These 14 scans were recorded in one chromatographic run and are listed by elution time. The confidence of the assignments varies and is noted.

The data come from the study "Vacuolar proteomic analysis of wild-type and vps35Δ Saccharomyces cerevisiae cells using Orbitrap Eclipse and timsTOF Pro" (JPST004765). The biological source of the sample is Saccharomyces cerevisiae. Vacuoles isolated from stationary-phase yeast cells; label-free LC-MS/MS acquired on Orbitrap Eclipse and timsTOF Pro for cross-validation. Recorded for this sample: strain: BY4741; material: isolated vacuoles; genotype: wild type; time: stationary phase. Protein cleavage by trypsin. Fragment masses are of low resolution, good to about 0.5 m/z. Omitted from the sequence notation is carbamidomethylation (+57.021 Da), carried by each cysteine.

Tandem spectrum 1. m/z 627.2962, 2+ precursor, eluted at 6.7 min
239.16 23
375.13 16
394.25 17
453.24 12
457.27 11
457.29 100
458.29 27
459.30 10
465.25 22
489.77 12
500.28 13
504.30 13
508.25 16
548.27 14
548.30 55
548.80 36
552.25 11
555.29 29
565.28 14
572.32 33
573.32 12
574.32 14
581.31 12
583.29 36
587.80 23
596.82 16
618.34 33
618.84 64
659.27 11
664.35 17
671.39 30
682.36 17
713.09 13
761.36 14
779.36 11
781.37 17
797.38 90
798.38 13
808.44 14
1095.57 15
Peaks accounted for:
457.29: y4
458.29: y4 13C
548.30: y10^2+
555.29: y5-NH3 or a6
565.28: b6-H2O
572.32: y5
573.32: y5 13C
583.29: b6
618.34: parent-H2O^2+
664.35: b7-H2O
671.39: y6
682.36: b7
779.36: b8-H2O
797.38: b8
798.38: b8 13C
808.44: y7
1095.57: y10
ID: GTADTHVDPQGR
Confidence: 90%
Precursor mass error: -1.4 ppm
Source protein: Putative carboxymethylenebutenolidase (YDL086W, Q07505)
Termini: one end was not made by the enzyme
Order not shown by the fragments: G1-T2, A3-T5, P9-R12

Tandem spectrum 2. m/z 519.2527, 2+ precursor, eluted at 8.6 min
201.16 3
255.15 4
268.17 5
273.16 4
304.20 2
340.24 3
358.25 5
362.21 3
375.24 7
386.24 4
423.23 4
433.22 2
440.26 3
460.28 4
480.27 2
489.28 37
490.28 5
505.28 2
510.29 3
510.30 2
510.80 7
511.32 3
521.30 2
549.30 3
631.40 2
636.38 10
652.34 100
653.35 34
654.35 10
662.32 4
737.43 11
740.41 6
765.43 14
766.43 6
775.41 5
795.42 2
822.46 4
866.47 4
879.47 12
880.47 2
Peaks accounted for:
255.15: b3-H2O
273.16: b3
304.20: y2
375.24: y3
386.24: b4
440.26: y7^2+
489.28: y4
490.28: y4 13C
510.29: parent-H2O^2+
521.30: a5
549.30: b5
652.34: y5
653.35: y5 13C
765.43: y6
766.43: y6 13C
879.47: y7
880.47: y7 13C
ID: GTNIYNAER
Confidence: 99%
Precursor mass error: -2.8 ppm
Termini: one end was not made by the enzyme
Order not shown by the fragments: G1-T2, E8-R9

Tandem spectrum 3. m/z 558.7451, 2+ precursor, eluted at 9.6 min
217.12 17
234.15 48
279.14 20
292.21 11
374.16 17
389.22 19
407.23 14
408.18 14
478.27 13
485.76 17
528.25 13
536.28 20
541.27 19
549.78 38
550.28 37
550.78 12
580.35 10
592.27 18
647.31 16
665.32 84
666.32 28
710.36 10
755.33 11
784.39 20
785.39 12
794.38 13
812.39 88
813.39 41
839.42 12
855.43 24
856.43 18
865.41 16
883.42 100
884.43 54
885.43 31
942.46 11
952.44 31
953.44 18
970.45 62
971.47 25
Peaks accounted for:
217.12: y4^2+
279.14: b2
549.78: parent-H2O^2+
580.35: y5
755.33: b6
942.46: a8
952.44: b8-H2O
970.45: b8
971.47: b8 13C
ID: YDEEFASQK
Confidence: 90%
Precursor mass error: -1.3 ppm
Order not shown by the fragments: Y1-D2, S7-Q8

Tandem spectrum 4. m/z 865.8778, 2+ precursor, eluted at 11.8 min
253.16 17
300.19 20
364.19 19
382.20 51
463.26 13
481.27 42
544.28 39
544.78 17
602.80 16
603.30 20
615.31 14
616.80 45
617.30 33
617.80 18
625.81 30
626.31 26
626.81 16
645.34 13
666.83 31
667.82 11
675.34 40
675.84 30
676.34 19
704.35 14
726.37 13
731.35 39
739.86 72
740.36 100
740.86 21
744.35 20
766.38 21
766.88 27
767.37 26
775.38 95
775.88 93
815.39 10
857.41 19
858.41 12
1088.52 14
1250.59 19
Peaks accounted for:
253.16: y2
364.19: y3-H2O
382.20: y3
463.26: y4-H2O
481.27: y4
544.28: b11^2+
615.31: b6
625.81: b12^2+
675.34: b13^2+
726.37: b7-H2O
739.86: b14^2+
744.35: b7
775.38: b15^2+
815.39: b8
1250.59: b12
ID: KAGNEDEAGNTYVEAY
Confidence: 99%
Precursor mass error: -1.2 ppm
Source protein: Alpha-soluble NSF attachment protein (SEC17, P32602)
Termini: one end was not made by the enzyme
Order not shown by the fragments: K1-D6, G9-T11

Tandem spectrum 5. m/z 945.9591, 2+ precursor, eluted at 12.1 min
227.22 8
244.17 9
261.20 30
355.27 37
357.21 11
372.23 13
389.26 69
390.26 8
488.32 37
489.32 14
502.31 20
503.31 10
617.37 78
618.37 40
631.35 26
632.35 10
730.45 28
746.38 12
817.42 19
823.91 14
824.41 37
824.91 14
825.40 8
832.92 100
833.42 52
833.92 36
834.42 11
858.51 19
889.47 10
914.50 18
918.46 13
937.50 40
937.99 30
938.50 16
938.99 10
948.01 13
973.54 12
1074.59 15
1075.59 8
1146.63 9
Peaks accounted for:
227.22: b2
244.17: y2-NH3
261.20: y2
355.27: b3
372.23: y3-NH3
389.26: y3
390.26: y3 13C
488.32: y4
489.32: y4 13C
502.31: b4
617.37: y5
618.37: y5 13C
631.35: b5
632.35: b5 13C
730.45: y6
746.38: b6
817.42: b7
823.91: y14-H2O^2+
832.92: y14^2+
858.51: y7
889.47: y15^2+
918.46: b8
973.54: y8
1074.59: y9
1075.59: y9 13C
ID: LIQM[Oxidation]EDATDQIEVQKN
Confidence: 99%
Precursor mass error: -0.2 ppm
Source protein: V-type proton ATPase subunit a, vacuolar isoform (VPH1, P32563)
Termini: one end was not made by the enzyme
Order not shown by the fragments: K15-N16

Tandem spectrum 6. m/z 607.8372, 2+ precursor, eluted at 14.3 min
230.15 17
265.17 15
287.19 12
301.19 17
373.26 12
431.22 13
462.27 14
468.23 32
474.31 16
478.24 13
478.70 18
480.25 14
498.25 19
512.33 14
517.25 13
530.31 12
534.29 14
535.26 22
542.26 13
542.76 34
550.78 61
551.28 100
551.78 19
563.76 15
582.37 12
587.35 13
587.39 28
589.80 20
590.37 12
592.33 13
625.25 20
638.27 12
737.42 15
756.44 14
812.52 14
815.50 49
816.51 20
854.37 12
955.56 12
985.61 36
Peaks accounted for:
230.15: b2
301.19: b3
474.31: y5
498.25: b5-NH3
587.39: y6
815.50: y8
816.51: y8 13C
985.61: y10
ID: TQAVDIINGGVK
Confidence: 65%
Close rivals: something else, probability 35%

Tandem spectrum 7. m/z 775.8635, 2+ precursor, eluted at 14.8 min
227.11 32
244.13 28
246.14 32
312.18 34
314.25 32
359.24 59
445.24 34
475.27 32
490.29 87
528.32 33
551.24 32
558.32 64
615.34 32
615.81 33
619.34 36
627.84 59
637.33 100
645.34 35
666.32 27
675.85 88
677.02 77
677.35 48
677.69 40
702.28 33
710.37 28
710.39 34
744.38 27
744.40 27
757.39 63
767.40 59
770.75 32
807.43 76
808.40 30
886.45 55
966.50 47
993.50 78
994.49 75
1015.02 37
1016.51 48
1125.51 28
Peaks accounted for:
244.13: y2-H2O
314.25: b3
490.29: y4
558.32: b5
615.34: b6
619.34: y11^2+ or y5-H2O
637.33: y5
675.85: y12^2+
744.38: b7
807.43: y7
808.40: y7 13C
993.50: y9
ID: SIIDEGEGIM[Oxidation]EVDK
Confidence: 99%
Precursor mass error: -3.7 ppm
Source protein: Carboxypeptidase S (CPS1, P27614)
Termini: one end was not made by the enzyme
Order not shown by the fragments: S1-I2, D4-E5, G8-I9, E11-K14

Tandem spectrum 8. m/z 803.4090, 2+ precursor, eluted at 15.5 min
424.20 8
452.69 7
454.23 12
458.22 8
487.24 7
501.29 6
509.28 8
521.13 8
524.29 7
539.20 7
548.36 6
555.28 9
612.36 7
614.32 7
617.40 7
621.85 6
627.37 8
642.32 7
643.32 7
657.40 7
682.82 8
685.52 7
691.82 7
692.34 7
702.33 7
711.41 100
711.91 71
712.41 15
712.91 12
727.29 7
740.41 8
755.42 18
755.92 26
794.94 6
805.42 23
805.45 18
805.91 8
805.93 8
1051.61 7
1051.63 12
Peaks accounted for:
454.23: b5
555.28: b6
614.32: a7
617.40: y7
642.32: b7
711.41: y15^2+
1051.63: y11
ID: PSPDGTSALYGVAGSVK
Confidence: 50%
Close rivals: something else, probability 50%

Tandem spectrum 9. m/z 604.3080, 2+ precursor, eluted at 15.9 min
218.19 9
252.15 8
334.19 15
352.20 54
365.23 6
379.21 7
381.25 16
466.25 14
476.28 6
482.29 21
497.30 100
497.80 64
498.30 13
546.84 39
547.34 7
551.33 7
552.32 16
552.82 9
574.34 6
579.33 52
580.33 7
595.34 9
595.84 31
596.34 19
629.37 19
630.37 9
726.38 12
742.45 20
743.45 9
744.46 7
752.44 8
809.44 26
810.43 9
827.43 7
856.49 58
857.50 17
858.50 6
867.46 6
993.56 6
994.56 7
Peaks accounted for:
218.19: y2
334.19: b3-H2O
352.20: b3
381.25: y3
466.25: b4
482.29: y4
497.30: y8^2+
546.84: y9^2+
551.33: a5
579.33: b5
580.33: b5 13C
595.34: parent-H2O^2+
629.37: y5
630.37: y5 13C
726.38: b6
742.45: y6
743.45: y6 13C
809.44: b7-H2O
827.43: b7
856.49: y7
857.50: y7 13C
993.56: y8
ID: DVHNLFTYAK
Confidence: 99%
Precursor mass error: -1.6 ppm
Source protein: Fructose-bisphosphate aldolase (FBA1, P14540)
Termini: one end was not made by the enzyme
Order not shown by the fragments: A9-K10

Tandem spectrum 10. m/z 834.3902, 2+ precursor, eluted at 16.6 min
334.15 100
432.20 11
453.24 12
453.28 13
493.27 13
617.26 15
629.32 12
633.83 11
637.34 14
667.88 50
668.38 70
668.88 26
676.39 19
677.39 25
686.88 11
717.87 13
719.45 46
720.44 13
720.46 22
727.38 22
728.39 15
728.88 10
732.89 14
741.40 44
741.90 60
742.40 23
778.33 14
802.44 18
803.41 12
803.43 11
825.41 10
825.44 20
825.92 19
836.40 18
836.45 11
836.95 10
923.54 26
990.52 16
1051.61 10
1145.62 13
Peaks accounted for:
334.15: b3
617.26: b6
667.88: y13^2+
719.45: y7
720.44: y7 13C
727.38: b7-H2O
741.40: y14^2+
802.44: b8
803.41: b8 13C
825.44: parent-H2O^2+
923.54: y9
1051.61: y10
ID: GEM[Oxidation]PADQGFPAYLGAK
Confidence: 80%
Close rivals: something else, probability 20%

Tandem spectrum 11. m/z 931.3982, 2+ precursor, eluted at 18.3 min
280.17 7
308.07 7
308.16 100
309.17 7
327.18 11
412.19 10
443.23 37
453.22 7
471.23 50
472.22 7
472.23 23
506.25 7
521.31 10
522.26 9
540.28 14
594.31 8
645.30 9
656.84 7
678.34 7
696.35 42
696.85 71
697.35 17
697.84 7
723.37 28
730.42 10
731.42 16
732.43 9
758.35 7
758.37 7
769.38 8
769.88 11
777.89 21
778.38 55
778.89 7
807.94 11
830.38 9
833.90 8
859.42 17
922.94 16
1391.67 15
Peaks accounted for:
280.17: a3
308.16: b3
443.23: a4
453.22: b4-H2O
471.23: b4
472.22: b4 13C
521.31: y4
540.28: a5
696.35: y12^2+
723.37: y6
777.89: y13^2+
859.42: y14^2+
1391.67: y12
ID: SGYYPSSSYFDSWSTK
Confidence: 90%
Precursor mass error: -1.3 ppm
Source protein: Meiotic sister chromatid recombination protein 1 (MSC1, Q03104)
Termini: one end was not made by the enzyme
Order not shown by the fragments: S1-G2, P5-F10, D11-S12, W13-K16

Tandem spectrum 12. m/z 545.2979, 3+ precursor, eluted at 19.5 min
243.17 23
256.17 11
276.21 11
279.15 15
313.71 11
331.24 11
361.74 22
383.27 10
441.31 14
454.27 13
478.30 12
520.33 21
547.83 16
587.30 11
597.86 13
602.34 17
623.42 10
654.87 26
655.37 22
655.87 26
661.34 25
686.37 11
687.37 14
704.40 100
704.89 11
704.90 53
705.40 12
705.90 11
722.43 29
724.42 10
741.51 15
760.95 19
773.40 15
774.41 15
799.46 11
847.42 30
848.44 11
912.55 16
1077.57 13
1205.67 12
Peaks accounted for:
331.24: y3
361.74: y6^2+
383.27: b7-H2O^2+
441.31: b4
478.30: y4
547.83: y9^2+
654.87: y11^2+
655.37: b6
704.40: y12^2+
722.43: y6
760.95: y13^2+
912.55: b8
1077.57: y9-NH3
ID: LLVDVDKEPFFKPS
Confidence: 99%
Precursor mass error: -2.7 ppm
Source protein: Malate synthase 1 (MLS1, P30952)
Termini: one end was not made by the enzyme
Order not shown by the fragments: K7-E8, P9-F10, K12-S14

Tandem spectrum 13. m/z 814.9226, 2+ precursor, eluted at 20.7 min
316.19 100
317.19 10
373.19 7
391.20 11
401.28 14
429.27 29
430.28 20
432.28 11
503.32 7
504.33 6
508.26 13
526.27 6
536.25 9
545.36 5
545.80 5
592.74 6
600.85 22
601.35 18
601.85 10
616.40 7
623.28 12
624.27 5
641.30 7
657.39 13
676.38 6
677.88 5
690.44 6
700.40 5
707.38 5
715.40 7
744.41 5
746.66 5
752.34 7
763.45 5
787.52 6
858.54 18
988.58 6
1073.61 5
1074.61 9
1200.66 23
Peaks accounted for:
316.19: b3
401.28: a4
429.27: b4
432.28: y4
508.26: b5-H2O
526.27: b5
545.36: y5
600.85: y11^2+
623.28: b6-H2O
624.27: b6-H2O 13C
641.30: b6
657.39: y12^2+
700.40: a7
988.58: y9
1200.66: y11
ID: TVDLPDSDQILDGLK
Confidence: 99%
Precursor mass error: +0.1 ppm
Source protein: Uncharacterized protein YHR138C (YHR138C, P38841)
Termini: one end was not made by the enzyme
Order not shown by the fragments: T1-D3, S7-I10, D12-K15

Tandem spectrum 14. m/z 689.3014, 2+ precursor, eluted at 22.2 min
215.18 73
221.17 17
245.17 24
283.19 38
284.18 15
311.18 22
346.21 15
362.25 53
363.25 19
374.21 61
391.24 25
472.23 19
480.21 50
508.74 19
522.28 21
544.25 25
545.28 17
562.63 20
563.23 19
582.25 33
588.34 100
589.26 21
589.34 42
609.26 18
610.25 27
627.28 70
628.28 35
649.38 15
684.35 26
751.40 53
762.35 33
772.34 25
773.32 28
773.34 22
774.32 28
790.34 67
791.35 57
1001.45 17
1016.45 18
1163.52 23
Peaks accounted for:
215.18: y2
283.19: a2
311.18: b2
362.25: y3
588.34: y5
589.26: y5 13C
609.26: b5-H2O
610.25: b5-NH3
627.28: b5
628.28: b5 13C
751.40: y6
772.34: b6-H2O
773.32: b6-NH3
790.34: b6
1016.45: b8
1163.52: b9
ID: FYDSNYPEFPV
Confidence: 99%
Precursor mass error: -3.1 ppm
Source protein: V-type proton ATPase catalytic subunit A (VMA1, P17255)
Termini: one end was not made by the enzyme
Order not shown by the fragments: F1-Y2, D3-N5, P7-E8, P10-V11